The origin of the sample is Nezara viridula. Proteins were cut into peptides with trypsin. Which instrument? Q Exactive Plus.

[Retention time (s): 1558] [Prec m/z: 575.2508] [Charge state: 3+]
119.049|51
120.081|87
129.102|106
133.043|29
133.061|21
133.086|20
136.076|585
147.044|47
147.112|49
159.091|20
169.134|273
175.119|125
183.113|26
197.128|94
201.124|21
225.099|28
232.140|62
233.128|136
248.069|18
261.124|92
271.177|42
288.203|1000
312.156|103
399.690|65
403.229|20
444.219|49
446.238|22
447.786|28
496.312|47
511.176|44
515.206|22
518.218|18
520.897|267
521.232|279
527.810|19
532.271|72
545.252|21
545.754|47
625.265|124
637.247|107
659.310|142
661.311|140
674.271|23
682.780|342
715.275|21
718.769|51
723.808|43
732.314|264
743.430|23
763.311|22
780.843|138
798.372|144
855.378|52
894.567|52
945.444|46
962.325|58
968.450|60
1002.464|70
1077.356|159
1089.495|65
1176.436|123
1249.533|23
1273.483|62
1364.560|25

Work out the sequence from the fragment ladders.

In neutral form, the 3+ precursor at m/z 575.2508 has a mass of 1722.731 Da.

Starting from water plus a proton (19.018), the y series reads from the C-terminus:
y1 175.119: +156.101 = R
y2 288.203: +113.084 = L/I
y3 403.229: +115.026 = D
y4 532.271: +129.042 = E
y5 661.311: +129.040 = E
y6 798.372: +137.061 = H
y7 945.444: +147.072 = F
y8 1002.464: +57.020 = G
y9 1089.495: +87.031 = S
y10 1249.533: +160.038 = C(+57.02)
y11 1364.560: +115.027 = D
MH+ exceeds the last y ion by 359.18, corresponding to a stretch that the mass alone does not identify

Partial sequence: [359.18]DC(cam)SGFHEEDLR. L is written for L/I.

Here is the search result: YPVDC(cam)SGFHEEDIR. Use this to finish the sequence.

YPV weighs 359.185, for the gap of 359.18.
Total: 1722.731 Da calculated, 1722.731 Da from the precursor.

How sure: very strong, 99%
Fragment ions: {"Imm-F": 120.08, "Imm-C(cam)": 133.04, "Imm-Y": 136.08, "PV-28 internal": 169.13, "y1": 175.12, "PV internal": 197.13, "a2": 233.13, "C(cam)S internal": 248.07, "b2": 261.12, "y2-17": 271.18, "y2": 288.20, "PVD internal": 312.16, "y6^2": 399.69, "y3": 403.23, "HEED internal": 511.18, "y13^3": 520.90, "y13^3 M+1": 521.23, "y4": 532.27, "y9^2": 545.25, "y10^2": 625.27, "y5": 661.31, "y11-17^2": 674.27, "y11^2": 682.78, "b12^2": 718.77, "y12-17^2": 723.81, "y12^2": 732.31, "y13^2": 780.84, "y6": 798.37, "y7": 945.44, "y8": 1002.46, "y9": 1089.50, "y10": 1249.53, "y11": 1364.56}